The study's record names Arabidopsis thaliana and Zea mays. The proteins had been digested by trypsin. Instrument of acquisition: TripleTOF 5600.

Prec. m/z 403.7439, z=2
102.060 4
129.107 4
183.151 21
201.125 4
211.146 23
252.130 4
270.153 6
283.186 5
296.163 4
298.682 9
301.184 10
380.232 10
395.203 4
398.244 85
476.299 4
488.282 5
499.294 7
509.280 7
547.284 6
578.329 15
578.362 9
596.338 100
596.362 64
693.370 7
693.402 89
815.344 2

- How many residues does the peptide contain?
  8 amino acid residues.

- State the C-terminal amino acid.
  Residue: lysine (K).

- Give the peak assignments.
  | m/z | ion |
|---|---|
| 129.107 | y1-18 |
| 183.151 | a2 |
| 211.146 | b2 |
| 296.163 | PPT internal |
| 298.682 | y6(2+) |
| 380.232 | y4-18 |
| 398.244 | y4 |
| 499.294 | y5 |
| 578.329 | y6-18 |
| 596.338 | y6 |
| 693.402 | y7 |

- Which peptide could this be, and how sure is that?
  LPPTPPGK
Confidence: 0.99
Lower-ranked matches: none